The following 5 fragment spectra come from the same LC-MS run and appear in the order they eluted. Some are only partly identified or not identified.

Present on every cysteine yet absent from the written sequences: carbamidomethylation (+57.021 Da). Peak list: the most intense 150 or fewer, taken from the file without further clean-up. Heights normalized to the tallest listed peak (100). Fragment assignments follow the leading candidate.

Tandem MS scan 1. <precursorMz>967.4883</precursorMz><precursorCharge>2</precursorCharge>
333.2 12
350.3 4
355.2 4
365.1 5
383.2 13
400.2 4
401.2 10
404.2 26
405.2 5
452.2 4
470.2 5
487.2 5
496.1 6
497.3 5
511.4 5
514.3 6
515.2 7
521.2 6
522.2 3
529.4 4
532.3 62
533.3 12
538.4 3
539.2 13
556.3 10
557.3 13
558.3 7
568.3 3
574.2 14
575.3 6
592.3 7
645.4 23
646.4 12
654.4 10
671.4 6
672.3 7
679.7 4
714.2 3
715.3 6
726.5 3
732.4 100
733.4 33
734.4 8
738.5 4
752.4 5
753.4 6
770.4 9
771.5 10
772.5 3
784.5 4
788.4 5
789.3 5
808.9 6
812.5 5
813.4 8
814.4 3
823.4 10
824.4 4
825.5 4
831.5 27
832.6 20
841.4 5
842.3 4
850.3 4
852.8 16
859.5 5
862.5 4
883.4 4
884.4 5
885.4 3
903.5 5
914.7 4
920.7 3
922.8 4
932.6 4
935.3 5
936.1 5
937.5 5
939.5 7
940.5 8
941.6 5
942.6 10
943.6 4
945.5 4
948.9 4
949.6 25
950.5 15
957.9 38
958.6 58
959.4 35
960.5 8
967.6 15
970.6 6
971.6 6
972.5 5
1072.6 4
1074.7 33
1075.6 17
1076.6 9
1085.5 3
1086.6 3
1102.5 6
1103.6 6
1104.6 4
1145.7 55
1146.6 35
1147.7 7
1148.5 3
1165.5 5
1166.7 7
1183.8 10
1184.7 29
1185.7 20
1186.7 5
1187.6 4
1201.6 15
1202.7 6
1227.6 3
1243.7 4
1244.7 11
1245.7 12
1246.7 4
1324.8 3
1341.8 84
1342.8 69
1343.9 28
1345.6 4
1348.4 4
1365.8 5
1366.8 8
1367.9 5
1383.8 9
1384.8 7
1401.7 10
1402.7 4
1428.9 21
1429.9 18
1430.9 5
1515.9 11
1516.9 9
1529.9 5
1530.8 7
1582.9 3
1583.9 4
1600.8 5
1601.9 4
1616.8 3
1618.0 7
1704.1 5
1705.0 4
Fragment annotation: y3 +TGR 333.2; y4 +A 404.2; y5 +Q 532.3; y6 +I 645.4; y7 +S 732.4; y8 +V 831.5; y10 +DQ 1074.7; y11 +A 1145.7; y12 +V 1244.7; y13 +P 1341.8; y14 +S 1428.9; y15 +S 1515.9; y16 +T 1616.8; y17 2+ +S 852.8; b6 592.3; b8 +PV 788.4; b9 +A 859.5; b11 +DQ 1102.5; b12 +V 1201.6; b14 +SI 1401.7; b15 +Q 1529.9; b16 +A 1600.8; y5-H2O 514.3; y9-NH3 942.6; b4-H2O 400.2; b4-NH3 401.2; b5-H2O 487.2; b6-H2O 574.2; b7-NH3 672.3; b8-H2O 770.4; b8-NH3 771.5; b9-H2O 841.4; b11-NH3 1085.5; b14-H2O 1383.8; precursor-H2O 2+ 957.9; y4 13C 405.2; y5 13C 533.3; y6 13C 646.4; y7 13C 733.4; b8-NH3 13C 772.5; y9-NH3 13C 943.6; y10 13C 1075.6; y11 13C 1146.6; b12 13C 1202.7; y13 13C 1342.8; b14-H2O 13C 1384.8; b14 13C 1402.7; y14 13C 1429.9; y15 13C 1516.9; b16 13C 1601.9
Plausible peptides: {"QTSTSSPVADQVSIQATGR via the M+1 peak": "99%"}

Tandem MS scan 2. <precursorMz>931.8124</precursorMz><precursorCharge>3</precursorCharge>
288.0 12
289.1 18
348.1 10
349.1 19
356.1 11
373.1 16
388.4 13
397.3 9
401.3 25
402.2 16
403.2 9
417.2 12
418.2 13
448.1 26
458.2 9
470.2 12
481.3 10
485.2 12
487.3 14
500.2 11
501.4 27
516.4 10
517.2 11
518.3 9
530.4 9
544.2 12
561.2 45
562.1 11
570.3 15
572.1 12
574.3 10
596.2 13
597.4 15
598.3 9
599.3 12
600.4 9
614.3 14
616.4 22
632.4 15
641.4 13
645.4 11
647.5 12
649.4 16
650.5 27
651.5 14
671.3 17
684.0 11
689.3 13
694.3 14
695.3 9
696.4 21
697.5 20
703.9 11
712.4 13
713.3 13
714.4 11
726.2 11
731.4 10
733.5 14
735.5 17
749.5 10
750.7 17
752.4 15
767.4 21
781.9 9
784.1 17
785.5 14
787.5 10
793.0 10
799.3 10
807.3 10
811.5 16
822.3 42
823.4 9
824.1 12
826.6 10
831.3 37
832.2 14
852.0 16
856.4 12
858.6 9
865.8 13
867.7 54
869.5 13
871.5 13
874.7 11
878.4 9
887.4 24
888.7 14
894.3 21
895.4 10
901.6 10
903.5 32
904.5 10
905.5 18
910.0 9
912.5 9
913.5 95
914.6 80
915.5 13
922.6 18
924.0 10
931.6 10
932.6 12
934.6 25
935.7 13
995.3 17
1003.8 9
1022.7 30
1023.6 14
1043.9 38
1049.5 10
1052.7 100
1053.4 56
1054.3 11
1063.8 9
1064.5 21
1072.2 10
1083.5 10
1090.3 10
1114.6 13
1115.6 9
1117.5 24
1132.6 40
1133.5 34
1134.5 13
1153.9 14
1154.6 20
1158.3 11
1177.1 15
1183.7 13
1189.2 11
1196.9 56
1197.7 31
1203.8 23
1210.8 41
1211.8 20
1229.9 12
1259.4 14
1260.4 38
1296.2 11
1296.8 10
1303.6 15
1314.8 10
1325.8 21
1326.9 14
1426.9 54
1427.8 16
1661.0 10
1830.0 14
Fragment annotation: y3 +LKK 388.4; y4 +V 487.3; y5 +Y 650.5; y6 +V 749.5; y8 +GQ 934.6; y9 +E 1063.8; y10 +F 1210.8; y11 +D 1325.8; y12 +T 1426.9; y14 2+ +PH 831.3; y19 2+ 1052.7; y21 2+ +CK 1196.9; b4 401.3; b5 +C 561.2; b11 1132.6; b13 2+ +PH 684.0; b19 2+ 1022.7; b20 2+ +V 1072.2; b21 2+ +Y 1153.9; b9-NH3 913.5; b11-H2O 1114.6; b9-H2O or y24 3+ 912.5; b5 13C 562.1; y5 13C 651.5; y8 13C 935.7; b11 13C 1133.5; y10 13C 1211.8; y11 13C 1326.9; y12 13C 1427.8
Plausible peptides: {"GMVLCKPGSTTPHTDFEGQVYVLKK via the M+1 peak": "75%", "GMVLCKPGSTTPHTDFEGQ(+0.98)VYVLKK": "25%"}
The 1 Da shift has two readings: isotope or deamidation.

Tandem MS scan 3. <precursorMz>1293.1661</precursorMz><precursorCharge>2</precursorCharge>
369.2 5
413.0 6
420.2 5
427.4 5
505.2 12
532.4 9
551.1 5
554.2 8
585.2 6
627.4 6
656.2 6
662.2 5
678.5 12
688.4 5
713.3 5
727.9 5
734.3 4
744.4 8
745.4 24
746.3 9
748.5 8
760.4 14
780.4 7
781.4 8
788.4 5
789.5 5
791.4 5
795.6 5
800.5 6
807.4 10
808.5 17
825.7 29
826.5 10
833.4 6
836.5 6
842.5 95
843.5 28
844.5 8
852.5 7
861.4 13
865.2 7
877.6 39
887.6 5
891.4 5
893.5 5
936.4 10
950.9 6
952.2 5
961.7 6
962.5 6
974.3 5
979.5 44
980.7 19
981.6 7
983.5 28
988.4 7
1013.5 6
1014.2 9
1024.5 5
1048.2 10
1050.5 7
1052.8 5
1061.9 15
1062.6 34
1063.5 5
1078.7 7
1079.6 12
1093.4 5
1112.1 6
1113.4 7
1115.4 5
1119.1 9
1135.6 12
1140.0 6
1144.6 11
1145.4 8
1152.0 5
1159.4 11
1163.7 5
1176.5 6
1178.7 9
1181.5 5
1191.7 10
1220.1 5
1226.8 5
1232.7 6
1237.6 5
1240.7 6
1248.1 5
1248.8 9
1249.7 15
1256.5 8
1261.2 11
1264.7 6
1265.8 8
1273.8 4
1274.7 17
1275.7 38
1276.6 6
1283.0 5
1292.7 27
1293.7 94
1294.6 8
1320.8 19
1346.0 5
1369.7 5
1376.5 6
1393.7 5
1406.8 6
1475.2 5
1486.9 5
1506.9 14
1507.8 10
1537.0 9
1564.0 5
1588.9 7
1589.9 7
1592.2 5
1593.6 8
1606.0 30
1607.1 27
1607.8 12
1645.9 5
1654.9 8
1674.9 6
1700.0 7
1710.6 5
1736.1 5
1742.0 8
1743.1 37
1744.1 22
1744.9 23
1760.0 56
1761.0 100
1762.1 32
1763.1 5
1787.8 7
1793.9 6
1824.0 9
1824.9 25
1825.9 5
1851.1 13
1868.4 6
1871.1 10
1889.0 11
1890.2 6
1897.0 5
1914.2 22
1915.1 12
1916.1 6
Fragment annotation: y6 688.4; y7 +G 745.4; y8 +P 842.5; y9 +H 979.5; y10 +V 1078.7; y11 +I 1191.7; y12 +E 1320.8; y17 1760.0; y18 +E 1889.0; b10 1050.5; b12 +TI 1264.7; b13 +E 1393.7; b14 +I 1506.9; b15 +V 1606.0; b16 +H 1743.1; b18 +PG 1897.0; y16-NH3 1645.9; y17-H2O 1742.0; y18-H2O 1871.1; b6-H2O 678.5; b7-H2O 807.4; b7-NH3 808.5; b15-NH3 1588.9; y7 13C 746.3; y8 13C 843.5; y9 13C 980.7; b14 13C 1507.8; b15-NH3 13C 1589.9; b15 13C 1607.1; b16 13C 1744.1; y18 13C 1890.2
Plausible peptides: {"NFSLPHEPAGTIEIVHPGAIDDVR via the M+1 peak": "90%"}

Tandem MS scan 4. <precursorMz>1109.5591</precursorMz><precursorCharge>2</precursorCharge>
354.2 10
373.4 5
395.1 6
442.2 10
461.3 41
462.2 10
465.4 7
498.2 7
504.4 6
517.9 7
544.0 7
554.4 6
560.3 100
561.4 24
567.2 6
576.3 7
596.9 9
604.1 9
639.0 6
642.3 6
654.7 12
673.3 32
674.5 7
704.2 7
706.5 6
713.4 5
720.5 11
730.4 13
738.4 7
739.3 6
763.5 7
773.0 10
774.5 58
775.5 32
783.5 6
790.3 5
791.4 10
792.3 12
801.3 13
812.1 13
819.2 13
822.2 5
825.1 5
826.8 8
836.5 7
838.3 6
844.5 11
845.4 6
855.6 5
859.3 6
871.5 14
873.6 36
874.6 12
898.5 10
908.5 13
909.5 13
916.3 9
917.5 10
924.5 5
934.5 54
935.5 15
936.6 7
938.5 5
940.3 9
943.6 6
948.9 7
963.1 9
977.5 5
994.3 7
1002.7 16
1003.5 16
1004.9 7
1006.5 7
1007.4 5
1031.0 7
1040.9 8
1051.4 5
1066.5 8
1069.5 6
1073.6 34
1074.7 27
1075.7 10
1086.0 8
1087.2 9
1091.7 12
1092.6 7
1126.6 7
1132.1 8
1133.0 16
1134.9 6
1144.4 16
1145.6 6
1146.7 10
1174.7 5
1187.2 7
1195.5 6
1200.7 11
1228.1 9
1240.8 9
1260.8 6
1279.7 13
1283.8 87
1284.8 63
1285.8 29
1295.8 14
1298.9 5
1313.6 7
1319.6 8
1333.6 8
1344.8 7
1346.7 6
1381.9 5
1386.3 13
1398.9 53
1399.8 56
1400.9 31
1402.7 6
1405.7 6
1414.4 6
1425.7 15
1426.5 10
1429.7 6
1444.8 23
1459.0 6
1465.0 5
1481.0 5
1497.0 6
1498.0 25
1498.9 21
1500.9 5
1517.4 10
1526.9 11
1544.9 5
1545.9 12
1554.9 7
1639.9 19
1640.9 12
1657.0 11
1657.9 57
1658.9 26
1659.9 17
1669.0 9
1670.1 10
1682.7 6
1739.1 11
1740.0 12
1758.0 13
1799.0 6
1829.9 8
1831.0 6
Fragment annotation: y4 461.3; y6 +IV 673.3; y7 +T 774.5; y8 +V 873.6; y9 +E 1002.7; y10 +A 1073.6; y12 +PI 1283.8; y13 +D 1398.9; y14 +V 1498.0; y15 +C 1657.9; b6 720.5; b7 +V 819.2; b8 +D 934.5; b10 +PI 1144.4; b12 +AE 1344.8; b14 +VT 1544.9; y8-H2O 855.6; y13-NH3 1381.9; y14-NH3 1481.0; b7-H2O 801.3; b8-H2O 916.3; b10-H2O 1126.6; b13-H2O 1425.7; b14-H2O 1526.9; b16-H2O 1739.1; a7 791.4; y5 or b5 560.3; b15-H2O or y15-H2O 1639.9; y4 13C 462.2; y6 13C 674.5; y7 13C 775.5; y8 13C 874.6; b8 13C 935.5; y10 13C 1074.7; b10 13C 1145.6; y12 13C 1284.8; y13 13C 1399.8; b13-H2O 13C 1426.5; y14 13C 1498.9; y15 13C 1658.9; b16-H2O 13C 1740.0
Plausible peptides: {"ITESECVDPIAEVTIVSQAR via the M+1 peak": "98%"}

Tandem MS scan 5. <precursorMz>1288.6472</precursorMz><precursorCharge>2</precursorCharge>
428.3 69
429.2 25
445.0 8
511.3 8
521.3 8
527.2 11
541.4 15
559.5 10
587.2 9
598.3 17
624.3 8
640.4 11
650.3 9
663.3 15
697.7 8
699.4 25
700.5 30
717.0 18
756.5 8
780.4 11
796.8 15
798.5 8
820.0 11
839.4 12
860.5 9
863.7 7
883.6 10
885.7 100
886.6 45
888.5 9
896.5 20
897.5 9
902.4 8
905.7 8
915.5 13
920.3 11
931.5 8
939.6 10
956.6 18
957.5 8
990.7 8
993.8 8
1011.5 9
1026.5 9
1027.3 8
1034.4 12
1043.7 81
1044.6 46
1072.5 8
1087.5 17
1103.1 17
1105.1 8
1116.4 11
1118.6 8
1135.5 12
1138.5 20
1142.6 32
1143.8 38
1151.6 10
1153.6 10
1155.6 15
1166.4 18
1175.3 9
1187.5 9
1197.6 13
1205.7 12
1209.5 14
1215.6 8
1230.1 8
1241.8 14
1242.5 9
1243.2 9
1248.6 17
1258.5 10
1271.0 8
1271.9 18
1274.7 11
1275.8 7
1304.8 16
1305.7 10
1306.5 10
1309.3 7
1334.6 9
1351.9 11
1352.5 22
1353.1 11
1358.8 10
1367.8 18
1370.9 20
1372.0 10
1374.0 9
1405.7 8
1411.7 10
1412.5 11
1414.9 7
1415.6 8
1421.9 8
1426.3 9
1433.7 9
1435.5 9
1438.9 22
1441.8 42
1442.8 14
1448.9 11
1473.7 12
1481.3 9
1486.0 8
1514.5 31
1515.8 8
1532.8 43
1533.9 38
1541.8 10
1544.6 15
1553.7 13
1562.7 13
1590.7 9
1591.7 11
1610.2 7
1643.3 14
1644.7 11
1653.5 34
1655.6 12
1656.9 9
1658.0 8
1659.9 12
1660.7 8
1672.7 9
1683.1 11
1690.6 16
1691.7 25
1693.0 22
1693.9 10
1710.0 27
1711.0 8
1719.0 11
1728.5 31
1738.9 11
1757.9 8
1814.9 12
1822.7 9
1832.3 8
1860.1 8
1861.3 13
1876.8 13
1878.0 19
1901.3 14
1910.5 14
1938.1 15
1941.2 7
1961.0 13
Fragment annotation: y4 428.3; y5 +I 541.4; y6 +G 598.3; y7 +T 699.4; y8 +W 885.7; y9 +A 956.6; y10 +S 1043.7; y11 +V 1142.6; y12 +V 1241.8; y13 +E 1370.9; y14 +A 1441.8; b9 920.3; b12 +DVA 1205.7; b13 +E 1334.6; b14 +V 1433.7; b15 +V 1532.8; b18 +SAW 1876.8; y9-NH3 939.6; b9-H2O 902.4; b11-H2O 1116.4; b12-H2O 1187.5; b14-H2O 1415.6; y8 13C 886.6; y9 13C 957.5; y10 13C 1044.6; y13 13C 1372.0; y14 13C 1442.8; b15 13C 1533.9; b18 13C 1878.0
Plausible peptides: {"MVSEEVSGTDVAEVVSAWTGIPVGR via the M+1 peak": "99%"}

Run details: This one is from Cutibacterium granulosum DSM 20700. The digesting enzyme was trypsin. Instrument and fragmentation method: Orbitrap Fusion Lumos, CID. MS2 resolution: low (0.5 m/z tolerance).